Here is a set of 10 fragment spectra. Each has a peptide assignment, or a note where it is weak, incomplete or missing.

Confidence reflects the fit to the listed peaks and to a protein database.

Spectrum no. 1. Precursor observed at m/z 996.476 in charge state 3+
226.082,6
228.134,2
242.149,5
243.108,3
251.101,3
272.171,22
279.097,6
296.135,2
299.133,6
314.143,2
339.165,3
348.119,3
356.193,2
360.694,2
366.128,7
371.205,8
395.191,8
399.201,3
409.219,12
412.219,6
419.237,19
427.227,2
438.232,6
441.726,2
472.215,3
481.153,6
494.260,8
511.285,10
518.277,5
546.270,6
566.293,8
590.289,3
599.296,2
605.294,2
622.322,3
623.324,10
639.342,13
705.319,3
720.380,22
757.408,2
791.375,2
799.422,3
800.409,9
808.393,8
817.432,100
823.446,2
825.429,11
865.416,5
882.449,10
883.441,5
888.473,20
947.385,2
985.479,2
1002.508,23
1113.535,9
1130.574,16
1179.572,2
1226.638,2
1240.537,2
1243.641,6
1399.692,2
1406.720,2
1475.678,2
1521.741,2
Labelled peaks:
ion	m/z
y2 +PR	272.171
y3 +F	419.237
y5 +GF	623.324
y6 +P	720.380
y6^2+	360.694
y7 +P	817.432
y7^2+	409.219
y8 +A	888.473
y9 +N	1002.508
y10 +Q	1130.574
y11 +L	1243.641
y11^2+	622.322
y12 +Y	1406.720
y13 +D	1521.741
y24^2+	1399.692
y7-NH3	800.409
y9-NH3	985.479
y10-NH3	1113.535
y11-NH3	1226.638
int. VQ	228.134
int. LQ	242.149
int. QN	243.108
int. SY	251.101
int. YD	279.097
int. QNA	314.143
int. DSY-H2O	348.119
int. LQN	356.193
int. DSY	366.128
int. PPGF	399.201
int. LQNA	427.227
int. WGLD	472.215
int. DSYD	481.153
int. PPGFF	546.270
Proposed sequence: [Acetyl]-M[Oxidation]QSLVQWGLDSYDYLQNAPPGFFPR
ID confidence: 90%
Formula: C138H195N33O40S | Calculated monoisotopic mass: 2986.3960 Da | Bond coverage: 12 of 24 | From protein: MICOS complex subunit MIC26 (APOO, Q9BUR5) | Organism: Homo sapiens

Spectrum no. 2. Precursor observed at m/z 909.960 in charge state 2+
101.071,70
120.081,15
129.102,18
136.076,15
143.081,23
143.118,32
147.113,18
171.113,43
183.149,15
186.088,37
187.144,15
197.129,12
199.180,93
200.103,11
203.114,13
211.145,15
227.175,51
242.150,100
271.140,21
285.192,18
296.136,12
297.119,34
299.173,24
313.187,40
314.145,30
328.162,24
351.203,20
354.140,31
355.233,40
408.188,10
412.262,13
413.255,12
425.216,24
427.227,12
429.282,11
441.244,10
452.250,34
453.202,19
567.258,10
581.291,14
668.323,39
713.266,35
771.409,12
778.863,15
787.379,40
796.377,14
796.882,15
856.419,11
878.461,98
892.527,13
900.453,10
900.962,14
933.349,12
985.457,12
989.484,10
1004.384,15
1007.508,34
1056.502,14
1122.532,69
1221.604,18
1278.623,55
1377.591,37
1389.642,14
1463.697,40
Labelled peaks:
ion	m/z
y1 +K	147.113
y3 +GF	351.203
y4 +T	452.250
y5 +E	581.291
y6 +S	668.323
y8 +PL	878.461
y9 +E	1007.508
y10 +D	1122.532
y11 +V	1221.604
y12 +G	1278.623
y14 +GQ	1463.697
y15^2+ +Q	796.377
b2 +II	227.175
b3 +Q	355.233
y1-H2O	129.102
y9-H2O	989.484
y13-NH3	1389.642
y15-H2O^2+	787.379
a2	199.180
prec-H2O^2+	900.453
prec-NH3^2+	900.962
int. PL-CO	183.149
int. QG	186.088
int. PL	211.145
int. IQ	242.150
int. IQG	299.173
int. QGQ	314.145
int. IQGQ	427.227
imm. Q	101.071
imm. F	120.081
y15^2+ isotope	796.882
Proposed sequence: IIQGQGVDEPLSETGFK isolated at M+1
ID confidence: 85%
Formula: C80H128N20O28 | Calculated monoisotopic mass: 1816.9207 Da | Bond coverage: 12 of 16 | From protein: Fructose-2,6-bisphosphatase TIGAR (TIGAR, Q9NQ88) | Organism: Homo sapiens

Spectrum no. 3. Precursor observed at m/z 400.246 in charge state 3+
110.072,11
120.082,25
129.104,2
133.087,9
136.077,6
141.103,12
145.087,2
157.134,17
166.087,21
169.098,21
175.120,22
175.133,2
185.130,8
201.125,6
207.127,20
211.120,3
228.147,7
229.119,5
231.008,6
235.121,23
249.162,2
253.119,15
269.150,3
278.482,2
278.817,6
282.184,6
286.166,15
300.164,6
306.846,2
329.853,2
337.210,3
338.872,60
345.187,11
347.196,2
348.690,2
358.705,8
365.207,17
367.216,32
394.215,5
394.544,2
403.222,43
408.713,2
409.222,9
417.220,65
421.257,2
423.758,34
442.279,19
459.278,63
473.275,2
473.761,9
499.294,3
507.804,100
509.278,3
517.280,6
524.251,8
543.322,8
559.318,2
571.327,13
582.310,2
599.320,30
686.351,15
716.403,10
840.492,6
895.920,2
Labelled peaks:
ion	m/z
y1 +R	175.120
y6^2+	367.216
y7^2+ +L	423.758
y8^2+ +A	459.278
y9^2+ +P	507.804
y9^3+	338.872
y10^2+ +A	543.322
b2 +LA	185.130
b3 +P	282.184
y6-NH3	716.403
y6-NH3^2+	358.705
y9-NH3^2+	499.294
a2	157.134
imm. H	110.072
Proposed sequence: LAPALPARPHR
ID confidence: 99%
Formula: C54H91N19O12 | Calculated monoisotopic mass: 1197.7095 Da | Bond coverage: 6 of 10

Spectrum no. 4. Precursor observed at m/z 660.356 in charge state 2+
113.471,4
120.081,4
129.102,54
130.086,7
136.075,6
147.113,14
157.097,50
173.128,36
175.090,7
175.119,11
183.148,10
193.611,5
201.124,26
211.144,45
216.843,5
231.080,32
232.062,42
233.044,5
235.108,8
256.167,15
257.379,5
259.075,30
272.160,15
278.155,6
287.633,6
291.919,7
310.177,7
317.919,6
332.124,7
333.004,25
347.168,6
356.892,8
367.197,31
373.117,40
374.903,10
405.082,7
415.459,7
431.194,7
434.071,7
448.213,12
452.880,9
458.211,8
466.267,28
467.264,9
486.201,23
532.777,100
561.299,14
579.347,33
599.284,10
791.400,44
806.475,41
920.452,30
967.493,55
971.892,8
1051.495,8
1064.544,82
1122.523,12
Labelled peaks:
ion	m/z
y1 +K	147.113
y2 +Y	310.177
y3 +G	367.197
y4 +V	466.267
y5 +L	579.347
y8 +C[Carbamidomethyl]N[Deamidated]I	967.493
y9 +P	1064.544
y9^2+	532.777
b2 +GV	157.097
b3 +V	256.167
y1-NH3	130.086
a2	129.102
int. PC[Carbamidomethyl]N[Deamidated]	373.117
int. PC[Carbamidomethyl]N[Deamidated]I	486.201
int. PC[Carbamidomethyl]N[Deamidated]IL	599.284
imm. Y	136.075
Proposed sequence: GVVPC[Carbamidomethyl]N[Deamidated]ILVGYK
ID confidence: 99%
Formula: C60H98N14O17S | Calculated monoisotopic mass: 1318.6955 Da | Bond coverage: 8 of 11 | From protein: Serine incorporator 1 (SERINC1, Q9NRX5) | Organism: Homo sapiens

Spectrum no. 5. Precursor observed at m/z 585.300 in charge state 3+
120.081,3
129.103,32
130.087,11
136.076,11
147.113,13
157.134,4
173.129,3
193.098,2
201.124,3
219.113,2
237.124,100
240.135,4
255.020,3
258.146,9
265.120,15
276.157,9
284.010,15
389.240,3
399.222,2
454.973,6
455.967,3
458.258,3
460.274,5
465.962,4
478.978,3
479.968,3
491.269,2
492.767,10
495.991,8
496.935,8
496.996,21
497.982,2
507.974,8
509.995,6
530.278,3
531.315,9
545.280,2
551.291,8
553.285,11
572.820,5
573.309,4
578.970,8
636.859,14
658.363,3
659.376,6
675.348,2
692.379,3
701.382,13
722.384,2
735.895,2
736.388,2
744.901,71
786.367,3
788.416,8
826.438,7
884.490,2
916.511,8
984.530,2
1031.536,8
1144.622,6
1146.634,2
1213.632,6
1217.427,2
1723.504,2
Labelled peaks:
ion	m/z
y1 +K	147.113
y2 +E	276.157
y3 +L	389.240
y4 +A	460.274
y5 +A	531.315
y6 +Q	659.376
y7 +E	788.416
y8 +K	916.511
y9 +D	1031.536
y10 +L	1144.622
y10^2+	572.820
y11^2+ +K	636.859
y12^2+ +E	701.382
y13^2+ +S	744.901
y13^3+	496.935
y14^2+ +Y	826.438
y14^3+	551.291
b2 +TY	265.120
b6	722.384
y1-H2O	129.103
y1-NH3	130.087
y2-H2O	258.146
y12-H2O^2+	692.379
y13-H2O^2+	735.895
y13-NH3^2+	736.388
a2	237.124
prec-H2O^3+	578.970
int. SEKL	458.258
imm. Y	136.076
Proposed sequence: TYSEKLDKEQAALEK isolated at M+1
ID confidence: 90%
Formula: C76H125N19O28 | Calculated monoisotopic mass: 1751.8941 Da | Bond coverage: 14 of 14 | From protein: Coiled-coil domain-containing protein 93 (CCDC93, Q567U6) | Organism: Homo sapiens

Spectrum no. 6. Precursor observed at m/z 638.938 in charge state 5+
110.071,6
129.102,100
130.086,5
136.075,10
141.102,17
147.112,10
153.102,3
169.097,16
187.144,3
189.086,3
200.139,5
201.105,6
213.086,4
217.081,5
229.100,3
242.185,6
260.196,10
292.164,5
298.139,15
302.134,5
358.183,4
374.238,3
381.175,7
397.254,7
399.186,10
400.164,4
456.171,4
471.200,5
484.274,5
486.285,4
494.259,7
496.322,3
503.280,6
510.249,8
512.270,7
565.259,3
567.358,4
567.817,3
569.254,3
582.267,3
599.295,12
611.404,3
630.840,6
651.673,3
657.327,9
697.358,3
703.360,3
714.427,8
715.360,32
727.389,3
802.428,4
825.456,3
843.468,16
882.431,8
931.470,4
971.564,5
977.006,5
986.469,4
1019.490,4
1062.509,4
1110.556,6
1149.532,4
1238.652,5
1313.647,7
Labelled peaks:
ion	m/z
y1 +K	147.112
y2 +L	260.196
y3 +N	374.238
y4 +E	503.280
y6 +PD	715.360
y6^2+	358.183
y12	1313.647
y12^2+	657.327
y18^2+	977.006
y18^3+	651.673
b2 +PA	169.097
b3 +E	298.139
b4 +T	399.186
b5 +L	512.270
b11	1110.556
b12 +K	1238.652
y1-H2O	129.102
y1-NH3	130.086
y2-H2O	242.185
b4-H2O	381.175
b5-H2O	494.259
a2	141.102
a5	484.274
int. AK	200.139
int. PM-CO	201.105
int. PD	213.086
int. PM	229.100
int. AET	302.134
int. PMGN	400.164
int. PDEN	456.171
int. PMGNA	471.200
int. PDENL	569.254
int. PMGNAK	599.295
Proposed sequence: PAETLKPMGNAKPAETLKPMGNAKPDENLK
ID confidence: 90%
Formula: C138H232N38O44S2 | Calculated monoisotopic mass: 3189.6526 Da | Bond coverage: 12 of 29 | From protein: Myosin light chain kinase, smooth muscle (MYLK, Q15746) | Organism: Homo sapiens
Looks chimeric with: GSYKEFAVHLK [z=2] - y3 397.254, y4 496.322, b5 565.259, y5 567.358, y6 714.427, y7 843.468, b8 882.431, y8 971.564, b9 1019.490

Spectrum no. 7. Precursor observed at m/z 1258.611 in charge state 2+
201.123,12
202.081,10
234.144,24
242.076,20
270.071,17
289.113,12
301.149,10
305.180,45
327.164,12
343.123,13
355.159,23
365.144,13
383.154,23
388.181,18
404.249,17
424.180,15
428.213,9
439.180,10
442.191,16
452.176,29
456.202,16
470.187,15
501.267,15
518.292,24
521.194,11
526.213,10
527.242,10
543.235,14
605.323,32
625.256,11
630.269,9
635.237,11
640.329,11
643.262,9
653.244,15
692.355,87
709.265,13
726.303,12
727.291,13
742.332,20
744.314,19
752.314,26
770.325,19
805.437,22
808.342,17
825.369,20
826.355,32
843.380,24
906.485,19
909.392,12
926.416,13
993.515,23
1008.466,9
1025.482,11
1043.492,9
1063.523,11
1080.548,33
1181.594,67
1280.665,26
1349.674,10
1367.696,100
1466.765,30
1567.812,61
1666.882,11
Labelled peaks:
ion	m/z
y2 +SK	234.144
y3 +A	305.180
y4 +V	404.249
y5 +N	518.292
y6 +S	605.323
y7 +S	692.355
y8 +I	805.437
y9 +T	906.485
y10 +S	993.515
y11 +S	1080.548
y12 +T	1181.594
y13 +V	1280.665
y14 +S	1367.696
y15 +V	1466.765
y16 +T	1567.812
y17 +V	1666.882
y5-NH3	501.267
y11-NH3	1063.523
y14-H2O	1349.674
int. LS	201.123
int. SN	202.081
int. SSN	289.113
int. SNV	301.149
int. SSNV	388.181
Proposed sequence: [Acetyl]-M[Oxidation]SGDLSSNVTVSVTSSTISSNVASK
ID confidence: 90%
Formula: C101H174N28O44S | Calculated monoisotopic mass: 2515.1959 Da | Bond coverage: 16 of 24 | From protein: Keratin, type II cytoskeletal 2 epidermal (KRT2, P35908) | Organism: Homo sapiens

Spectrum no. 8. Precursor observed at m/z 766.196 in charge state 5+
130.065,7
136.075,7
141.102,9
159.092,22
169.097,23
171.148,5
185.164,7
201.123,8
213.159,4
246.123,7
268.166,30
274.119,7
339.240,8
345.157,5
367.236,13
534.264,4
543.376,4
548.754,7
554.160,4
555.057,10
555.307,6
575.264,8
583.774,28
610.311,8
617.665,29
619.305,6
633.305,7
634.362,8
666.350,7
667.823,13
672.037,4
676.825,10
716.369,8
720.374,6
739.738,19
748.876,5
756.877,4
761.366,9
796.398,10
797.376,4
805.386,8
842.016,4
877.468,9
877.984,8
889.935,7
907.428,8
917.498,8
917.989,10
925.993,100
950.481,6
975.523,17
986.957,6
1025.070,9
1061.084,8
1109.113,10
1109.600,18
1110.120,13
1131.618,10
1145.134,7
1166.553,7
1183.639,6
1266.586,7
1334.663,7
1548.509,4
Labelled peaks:
ion	m/z
y5	634.362
y10	1131.618
y16^2+	877.468
y17^2+ +P	925.993
y17^3+	617.665
y18^2+ +V	975.523
y19^2+ +V	1025.070
y21^2+ +PA	1109.113
y21^3+	739.738
b11	1166.553
b11^2+	583.774
b12^2+ +V	633.305
b13^2+ +S	676.825
b15^2+ +WA	805.386
b11-NH3^2+	575.264
b13-H2O^2+	667.823
int. AP-CO	141.102
int. AP	169.097
int. SL	201.123
int. SW-CO	246.123
int. PAV	268.166
int. SW	274.119
int. SWA	345.157
int. PAVV	367.236
imm. Y	136.075
imm. W	159.092
Proposed sequence: INNAHTIGC[Carbamidomethyl]NAVSWAPAVVPGSLIDHPSGQKPNYIK isolated at M+1
ID confidence: 90%
Formula: C170H265N49O50S | Calculated monoisotopic mass: 3824.9421 Da | Bond coverage: 10 of 35 | From protein: Protein SEC13 homolog (SEC13, P55735) | Organism: Homo sapiens

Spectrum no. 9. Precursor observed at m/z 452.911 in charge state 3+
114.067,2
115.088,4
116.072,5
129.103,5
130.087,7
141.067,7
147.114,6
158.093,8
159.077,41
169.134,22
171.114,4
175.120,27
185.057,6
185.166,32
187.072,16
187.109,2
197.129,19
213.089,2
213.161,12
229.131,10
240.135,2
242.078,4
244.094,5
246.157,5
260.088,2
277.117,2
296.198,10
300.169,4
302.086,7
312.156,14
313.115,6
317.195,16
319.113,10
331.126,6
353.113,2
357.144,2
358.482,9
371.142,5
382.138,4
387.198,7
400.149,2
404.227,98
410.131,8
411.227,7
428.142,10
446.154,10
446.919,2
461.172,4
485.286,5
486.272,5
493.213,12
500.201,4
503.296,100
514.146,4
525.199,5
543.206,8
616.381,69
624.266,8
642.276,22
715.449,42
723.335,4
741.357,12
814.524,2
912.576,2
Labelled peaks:
ion	m/z
y1 +R	175.120
y2 +A	246.157
y3 +A	317.195
y4 +S	404.227
y5 +V	503.296
y6 +I	616.381
y7 +V	715.449
y8 +V	814.524
b2 +N[Deamidated]A	187.072
b3 +G	244.094
b4 +S	331.126
b5 +D	446.154
b6 +P	543.206
b7 +V	642.276
y1-NH3	158.093
y2-NH3	229.131
y3-NH3	300.169
y4-NH3	387.198
y5-H2O	485.286
y5-NH3	486.272
b4-H2O	313.115
b5-H2O	428.142
b6-H2O	525.199
b7-H2O	624.266
b8-H2O	723.335
a2	159.077
int. PV-CO	169.134
int. VI-CO	185.166
int. VS	187.109
int. PV	197.129
int. DP	213.089
int. VI	213.161
int. GSD-H2O	242.078
int. GSD	260.088
int. PVV	296.198
int. DPV	312.156
int. GSDP	357.144
int. DPVV	411.227
Proposed sequence: N[Deamidated]AGSDPVVIVSAAR
ID confidence: 99%
Formula: C57H97N17O21 | Calculated monoisotopic mass: 1355.7045 Da | Bond coverage: 12 of 13 | From protein: Acetyl-CoA acetyltransferase, cytosolic (ACAT2, Q9BWD1) | Organism: Homo sapiens

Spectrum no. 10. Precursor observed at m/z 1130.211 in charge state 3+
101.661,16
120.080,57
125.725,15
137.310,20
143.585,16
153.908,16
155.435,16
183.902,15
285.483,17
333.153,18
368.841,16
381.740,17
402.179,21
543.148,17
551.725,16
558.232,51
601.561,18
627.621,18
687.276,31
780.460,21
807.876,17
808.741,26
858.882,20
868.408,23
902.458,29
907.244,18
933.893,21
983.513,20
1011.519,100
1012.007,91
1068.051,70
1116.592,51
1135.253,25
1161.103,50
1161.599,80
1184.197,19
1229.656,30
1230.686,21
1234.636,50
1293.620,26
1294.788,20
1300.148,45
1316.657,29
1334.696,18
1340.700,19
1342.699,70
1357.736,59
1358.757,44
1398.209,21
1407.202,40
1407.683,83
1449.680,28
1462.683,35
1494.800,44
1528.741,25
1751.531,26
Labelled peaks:
ion	m/z
y7	902.458
y9 +TL	1116.592
y10 +L	1229.656
y11 +Q	1357.736
y12 +H	1494.800
y17^2+	1011.519
y18^2+ +L	1068.051
y19^2+ +W	1161.103
y20^2+ +F	1234.636
y22^2+ +SE	1342.699
y23^2+ +E	1407.202
b4	333.153
y11-NH3	1340.700
y23-H2O^2+	1398.209
b6-NH3	558.232
b7-NH3	687.276
imm. F	120.080
y19^2+ isotope	1161.599
Proposed sequence: AGFGNQESEFWLGNENLHQLTLQGNWELR isolated at M+1
ID confidence: 75%
Runners-up: AGFGN[Deamidated]QESEFWLGNENLHQLTLQGNWELR - 5%; AGFGNQ[Deamidated]ESEFWLGNENLHQLTLQGNWELR - 5%
From protein: Ficolin-3 (FCN3, O75636) | Organism: Homo sapiens

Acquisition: Source organism: Homo sapiens. Digest: trypsin. Spectra were acquired by HCD fragmentation.